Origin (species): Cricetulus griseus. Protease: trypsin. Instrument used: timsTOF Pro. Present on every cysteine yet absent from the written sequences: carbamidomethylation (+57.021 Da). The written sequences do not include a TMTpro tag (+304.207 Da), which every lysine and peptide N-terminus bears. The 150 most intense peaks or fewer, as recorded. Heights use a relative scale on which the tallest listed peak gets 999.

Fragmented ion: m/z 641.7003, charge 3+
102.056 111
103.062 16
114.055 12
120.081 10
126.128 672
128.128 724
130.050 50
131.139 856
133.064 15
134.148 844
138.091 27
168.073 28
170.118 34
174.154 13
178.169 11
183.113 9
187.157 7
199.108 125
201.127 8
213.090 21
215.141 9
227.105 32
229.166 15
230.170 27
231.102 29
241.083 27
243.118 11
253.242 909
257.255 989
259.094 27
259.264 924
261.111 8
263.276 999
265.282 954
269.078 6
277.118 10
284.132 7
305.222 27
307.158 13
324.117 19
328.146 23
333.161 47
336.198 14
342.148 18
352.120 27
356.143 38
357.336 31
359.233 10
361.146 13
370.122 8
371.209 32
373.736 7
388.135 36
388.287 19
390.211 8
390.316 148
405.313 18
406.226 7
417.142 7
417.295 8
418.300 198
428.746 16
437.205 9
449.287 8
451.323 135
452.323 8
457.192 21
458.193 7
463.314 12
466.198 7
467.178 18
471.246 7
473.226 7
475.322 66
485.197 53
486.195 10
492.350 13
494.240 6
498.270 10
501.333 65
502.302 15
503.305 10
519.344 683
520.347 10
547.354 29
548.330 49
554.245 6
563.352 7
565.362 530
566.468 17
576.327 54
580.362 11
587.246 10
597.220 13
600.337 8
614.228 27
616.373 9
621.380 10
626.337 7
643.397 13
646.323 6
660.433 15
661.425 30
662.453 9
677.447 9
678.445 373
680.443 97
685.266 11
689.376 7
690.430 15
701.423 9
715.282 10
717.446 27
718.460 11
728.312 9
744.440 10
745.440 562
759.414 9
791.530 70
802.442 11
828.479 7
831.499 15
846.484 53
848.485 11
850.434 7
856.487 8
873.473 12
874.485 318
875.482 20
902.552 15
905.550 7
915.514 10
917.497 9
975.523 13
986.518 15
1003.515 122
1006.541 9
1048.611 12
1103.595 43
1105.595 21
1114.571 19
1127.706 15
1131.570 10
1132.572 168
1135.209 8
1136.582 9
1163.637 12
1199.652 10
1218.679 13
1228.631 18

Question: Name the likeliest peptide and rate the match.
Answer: LTPEEEEILNK
How sure: 0.99

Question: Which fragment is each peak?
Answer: 102.056 [immonium E], 126.128 [tag reporter], 128.128 [tag reporter], 131.139 [tag reporter], 134.148 [tag reporter], 356.143 [internal PEE], 370.122 [internal EEE-H2O], 388.135 [internal EEE], 418.300 [b1], 451.323 [y1], 452.323 [y1 isotope], 457.192 [internal TPEE], 458.193 [internal TPEE isotope], 501.333 [b2-H2O], 519.344 [b2], 520.347 [b2 isotope], 547.354 [y2-H2O], 548.330 [y2-NH3], 565.362 [y2], 614.228 [internal PEEEE], 660.433 [y3-H2O], 661.425 [y3-NH3], 678.445 [y3], 717.446 [a4], 745.440 [b4], 791.530 [y4], 846.484 [a5], 856.487 [b5-H2O], 874.485 [b5], 875.482 [b5 isotope], 902.552 [y5-H2O], 1003.515 [b6], 1114.571 [b7-H2O], 1132.572 [b7]

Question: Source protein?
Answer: 40S ribosomal protein S8 (LOC100765692, A0A061IP26), residues 126 to 136 (not unique: other genes encoding it, 2).

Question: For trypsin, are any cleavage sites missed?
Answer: It has none.